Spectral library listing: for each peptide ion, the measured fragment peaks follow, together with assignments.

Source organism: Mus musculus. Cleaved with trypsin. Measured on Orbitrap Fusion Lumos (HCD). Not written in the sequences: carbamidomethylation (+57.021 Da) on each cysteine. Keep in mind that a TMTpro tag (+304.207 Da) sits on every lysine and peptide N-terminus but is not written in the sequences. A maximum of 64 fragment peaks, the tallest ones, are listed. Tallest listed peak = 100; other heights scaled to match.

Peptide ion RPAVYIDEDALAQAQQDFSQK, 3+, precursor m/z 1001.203
• 101.071 — 11 "Q immonium"
• 120.081 — 8 "F immonium"
• 123.548 — 4
• 135.932 — 5
• 152.914 — 5
• 154.359 — 6
• 158.964 — 5
• 175.120 — 7
• 178.259 — 81
• 183.077 — 10
• 183.476 — 5
• 200.103 — 21 "internal AQ"
• 201.950 — 6
• 230.170 — 21
• 240.098 — 9
• 243.885 — 7
• 244.092 — 7 "internal QD"
• 245.132 — 13
• 262.734 — 7
• 271.140 — 6 "internal AQA"
• 305.214 — 15 "cleaved tag"
• 311.134 — 9
• 347.639 — 6
• 355.125 — 10
• 359.877 — 6
• 388.287 — 11
• 451.320 — 64 "y1"
• 461.316 — 14 "b1"
• 502.574 — 6
• 537.802 — 6
• 548.375 — 10
• 560.329 — 38 "b7^2+"
• 562.351 — 13 "y2-NH3"
• 579.379 — 17 "y2"
• 648.376 — 10
• 666.411 — 54 "y3"
• 674.418 — 7
• 682.364 — 100 "b9^2+"
• 704.385 — 10
• 717.882 — 96 "b10^2+"
• 760.929 — 17
• 774.425 — 34 "b11^2+"
• 774.924 — 72
• 809.943 — 25 "b12^2+"
• 810.443 — 32 "b12^2+ iso1"
• 813.478 — 28 "y4"
• 818.961 — 11
• 834.521 — 7
• 873.969 — 15 "b13^2+"
• 910.488 — 10 "y5-H2O"
• 928.507 — 33 "y5"
• 1039.540 — 7 "y6-NH3"
• 1056.569 — 12 "y6"
• 1057.567 — 12 "y6 iso1"
• 1119.648 — 18 "b7"
• 1167.607 — 12 "y7-NH3"
• 1255.662 — 10 "y8"
• 1363.714 — 24 "b9"
• 1390.728 — 7
• 1434.748 — 17 "b10"
• 1519.830 — 9
• 1547.829 — 7 "b11"
• 1618.873 — 11 "b12"
• 1714.462 — 9
Posterior probability: 0.99

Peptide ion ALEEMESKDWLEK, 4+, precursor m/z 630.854
• 102.055 — 21 "E immonium"
• 104.053 — 35 "M immonium"
• 120.081 — 6
• 136.076 — 13
• 141.066 — 7
• 158.964 — 11
• 159.076 — 7
• 159.092 — 58 "W immonium"
• 159.099 — 9
• 178.260 — 100
• 210.026 — 5
• 213.087 — 9
• 213.652 — 5
• 215.139 — 11 "internal LE-CO"
• 230.170 — 18
• 232.178 — 8
• 243.134 — 6 "internal LE"
• 253.880 — 5
• 254.150 — 14
• 261.091 — 13 "internal EM"
• 281.679 — 7 "y2-H2O^2+"
• 298.176 — 11
• 302.113 — 6 "internal DW"
• 305.214 — 27 "cleaved tag"
• 373.229 — 7
• 374.237 — 6
• 376.252 — 18 "b1"
• 388.288 — 15
• 404.283 — 37
• 451.319 — 48 "y1"
• 489.335 — 25 "b2"
• 495.260 — 7
• 502.332 — 14 "internal SK-H2O"
• 517.369 — 15
• 520.341 — 7 "internal SK"
• 562.353 — 14 "y2-H2O"
• 580.364 — 85 "y2"
• 584.856 — 6
• 609.982 — 8
• 618.380 — 40 "b3"
• 635.368 — 19 "internal SKD"
• 693.448 — 40 "y3"
• 729.410 — 7 "b4-H2O"
• 745.454 — 40
• 747.416 — 84 "b4"
• 754.918 — 9 "b8-H2O^2+"
• 763.924 — 14 "b8^2+"
• 764.414 — 18 "internal ESKD"
• 765.918 — 14
• 793.450 — 7
• 820.936 — 15
• 821.438 — 90 "b9^2+"
• 877.495 — 10
• 878.468 — 22 "b5"
• 892.995 — 6
• 914.979 — 8
• 989.513 — 8
• 994.559 — 8 "y5"
• 1006.538 — 21
• 1007.533 — 36 "y11-H2O^2+"
• 1135.040 — 6
• 1373.688 — 6
• 1406.896 — 7
• 1850.081 — 6
Posterior probability: 0.99